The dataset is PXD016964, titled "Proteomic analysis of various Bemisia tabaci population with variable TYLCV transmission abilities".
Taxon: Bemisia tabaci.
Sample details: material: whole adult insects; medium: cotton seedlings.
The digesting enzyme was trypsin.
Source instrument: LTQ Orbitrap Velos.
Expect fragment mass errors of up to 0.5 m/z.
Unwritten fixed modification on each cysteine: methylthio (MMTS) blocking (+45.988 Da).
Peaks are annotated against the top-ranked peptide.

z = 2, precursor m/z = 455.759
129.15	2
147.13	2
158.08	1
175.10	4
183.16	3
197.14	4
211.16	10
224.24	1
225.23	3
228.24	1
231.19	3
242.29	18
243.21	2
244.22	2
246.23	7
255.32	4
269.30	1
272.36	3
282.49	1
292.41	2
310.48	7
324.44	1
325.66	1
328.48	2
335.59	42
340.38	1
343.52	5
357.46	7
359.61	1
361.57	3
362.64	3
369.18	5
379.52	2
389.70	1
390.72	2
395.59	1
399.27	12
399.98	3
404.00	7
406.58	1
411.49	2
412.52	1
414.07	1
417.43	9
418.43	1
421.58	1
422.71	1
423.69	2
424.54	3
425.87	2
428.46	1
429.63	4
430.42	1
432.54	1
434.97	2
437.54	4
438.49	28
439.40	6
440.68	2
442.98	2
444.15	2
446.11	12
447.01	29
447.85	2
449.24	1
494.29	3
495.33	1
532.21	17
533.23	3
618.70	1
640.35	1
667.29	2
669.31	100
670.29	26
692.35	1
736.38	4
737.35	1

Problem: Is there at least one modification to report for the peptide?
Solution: None.

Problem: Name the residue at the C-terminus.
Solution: Arginine, written R.

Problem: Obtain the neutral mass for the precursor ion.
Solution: 909.503 Da; that is (m/z − 1.00728) times 2.

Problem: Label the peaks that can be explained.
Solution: 175.10 [y1 +R]; 532.21 [y4 +DLE]; 669.31 [y5 +H]; 335.59 [y5^2+]; 242.29 [b2 +LK]; 494.29 [b4 +HD]; 736.38 [b6 +LE]; 225.23 [b2-NH3]; 399.27 [y3-H2O or y6^2+]; 447.01 [precursor-H2O^2+]; 495.33 [b4 isotope]; 533.23 [y4 isotope]; 670.29 [y5 isotope]; 737.35 [b6 isotope]

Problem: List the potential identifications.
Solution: LKHDLER
Confidence in the match: very likely, 95%

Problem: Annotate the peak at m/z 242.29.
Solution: Peak m/z 242.29 -> b2: the first 2 residues (LK), charge 1+.

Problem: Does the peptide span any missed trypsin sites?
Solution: 1, located after K2.